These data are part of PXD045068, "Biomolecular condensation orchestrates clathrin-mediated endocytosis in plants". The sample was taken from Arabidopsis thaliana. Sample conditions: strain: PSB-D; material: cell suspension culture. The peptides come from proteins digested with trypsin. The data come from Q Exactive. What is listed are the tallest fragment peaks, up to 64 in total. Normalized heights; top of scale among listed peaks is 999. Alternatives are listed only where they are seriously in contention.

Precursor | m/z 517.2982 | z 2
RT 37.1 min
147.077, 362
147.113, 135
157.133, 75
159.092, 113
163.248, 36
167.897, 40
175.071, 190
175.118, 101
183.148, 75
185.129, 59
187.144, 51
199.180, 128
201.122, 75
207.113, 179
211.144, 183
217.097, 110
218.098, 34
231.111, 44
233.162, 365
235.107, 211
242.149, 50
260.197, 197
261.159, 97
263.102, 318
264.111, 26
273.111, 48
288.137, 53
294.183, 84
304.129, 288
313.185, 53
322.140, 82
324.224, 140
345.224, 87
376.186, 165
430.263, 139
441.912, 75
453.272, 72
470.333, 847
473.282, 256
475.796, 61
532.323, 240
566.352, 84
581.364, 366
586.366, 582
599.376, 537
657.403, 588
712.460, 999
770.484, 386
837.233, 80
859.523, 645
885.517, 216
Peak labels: y1 = 147.113 | y2 = 260.197 | y4 = 470.333 | y5 = 599.376 | y6 = 712.460 | y7 = 859.523 | y7 2+ = 430.263 | b2 = 175.071 | b3 = 322.140 | y5-H2O = 581.364 | b3-H2O = 304.129 | a2 = 147.077 | PL-CO internal = 183.148 | SF-CO internal = 207.113 | PL internal = 211.144 | SF-H2O internal = 217.097 | FL-CO internal = 233.162 | SF internal = 235.107 | FL internal = 261.159 | LEPL internal = 453.272
Sequence: SSFLEPLLK (very high, 99%)
Modified residues: none
Formula: C49H80N10O14
Theoretical neutral mass: 1032.5855 Da
Precursor mass error: -3.6 ppm
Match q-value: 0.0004
Neutral mass: 1032.582 Da